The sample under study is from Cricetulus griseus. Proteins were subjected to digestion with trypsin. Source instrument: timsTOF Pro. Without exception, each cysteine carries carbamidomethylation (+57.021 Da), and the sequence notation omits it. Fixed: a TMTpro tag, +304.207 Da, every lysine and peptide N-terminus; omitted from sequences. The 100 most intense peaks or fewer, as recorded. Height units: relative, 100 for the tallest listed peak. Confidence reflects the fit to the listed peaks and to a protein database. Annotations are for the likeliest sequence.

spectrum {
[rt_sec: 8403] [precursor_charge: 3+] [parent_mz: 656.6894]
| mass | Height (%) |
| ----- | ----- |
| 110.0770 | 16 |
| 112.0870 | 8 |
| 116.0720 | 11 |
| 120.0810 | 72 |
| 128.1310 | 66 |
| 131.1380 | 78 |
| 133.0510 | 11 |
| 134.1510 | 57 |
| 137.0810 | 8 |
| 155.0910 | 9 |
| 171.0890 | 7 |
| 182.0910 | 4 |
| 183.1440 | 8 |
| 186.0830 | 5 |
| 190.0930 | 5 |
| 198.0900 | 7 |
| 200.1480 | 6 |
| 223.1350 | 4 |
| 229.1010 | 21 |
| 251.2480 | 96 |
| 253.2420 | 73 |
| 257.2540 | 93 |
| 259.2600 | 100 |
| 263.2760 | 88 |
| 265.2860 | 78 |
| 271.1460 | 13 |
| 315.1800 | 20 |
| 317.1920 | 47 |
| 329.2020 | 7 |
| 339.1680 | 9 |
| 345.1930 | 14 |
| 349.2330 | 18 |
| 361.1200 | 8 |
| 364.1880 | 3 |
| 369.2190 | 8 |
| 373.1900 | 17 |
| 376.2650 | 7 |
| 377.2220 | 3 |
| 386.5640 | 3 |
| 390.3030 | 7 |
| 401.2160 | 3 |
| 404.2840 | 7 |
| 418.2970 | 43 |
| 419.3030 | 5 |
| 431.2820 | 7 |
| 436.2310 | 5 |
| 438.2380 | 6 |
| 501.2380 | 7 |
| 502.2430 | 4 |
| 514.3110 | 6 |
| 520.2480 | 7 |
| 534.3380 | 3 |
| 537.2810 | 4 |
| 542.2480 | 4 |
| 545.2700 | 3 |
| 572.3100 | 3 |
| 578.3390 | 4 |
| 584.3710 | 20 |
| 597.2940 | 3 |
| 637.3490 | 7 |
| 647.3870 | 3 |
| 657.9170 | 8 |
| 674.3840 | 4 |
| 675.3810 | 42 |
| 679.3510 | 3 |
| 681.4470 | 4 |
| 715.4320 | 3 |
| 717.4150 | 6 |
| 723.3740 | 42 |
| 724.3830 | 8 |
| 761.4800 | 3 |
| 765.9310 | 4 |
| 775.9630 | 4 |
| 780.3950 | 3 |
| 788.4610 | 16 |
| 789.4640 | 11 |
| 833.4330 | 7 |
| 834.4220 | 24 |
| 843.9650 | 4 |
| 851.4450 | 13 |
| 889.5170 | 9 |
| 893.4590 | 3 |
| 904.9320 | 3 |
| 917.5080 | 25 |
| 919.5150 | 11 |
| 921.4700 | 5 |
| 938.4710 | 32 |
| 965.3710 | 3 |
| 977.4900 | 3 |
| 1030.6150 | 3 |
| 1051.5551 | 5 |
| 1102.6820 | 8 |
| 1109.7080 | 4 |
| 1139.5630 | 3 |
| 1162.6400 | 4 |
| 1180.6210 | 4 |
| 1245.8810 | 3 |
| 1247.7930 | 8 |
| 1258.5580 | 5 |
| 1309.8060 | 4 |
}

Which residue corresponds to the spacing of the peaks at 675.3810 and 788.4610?
Gap 113.0800: leucine or isoleucine (L/I), residue mass 113.0841.

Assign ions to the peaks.
436.2310 → y4
537.2810 → y5 +T
723.3740 → y7 +SV
851.4450 → y8 +Q
938.4710 → y9 +S
1051.5551 → y10 +I
418.2970 → b1 +L
675.3810 → b3 +PC
788.4610 → b4 +L
917.5080 → b5 +E
520.2480 → y5-NH3
833.4330 → y8-H2O
834.4220 → y8-NH3
390.3030 → a1
647.3870 → a3
889.5170 → a5
112.0870 → imm(R-NH3)
120.0810 → imm(F)
128.1310 → tag reporter
131.1380 → tag reporter
134.1510 → tag reporter
419.3030 → b1 isotope
724.3830 → y7 isotope
789.4640 → b4 isotope

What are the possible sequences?
LPCLEISQSVTGFGR, high

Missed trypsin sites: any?
None were missed.

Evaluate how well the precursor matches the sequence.
-0.4 ppm, based on a calculated m/z of 656.6896.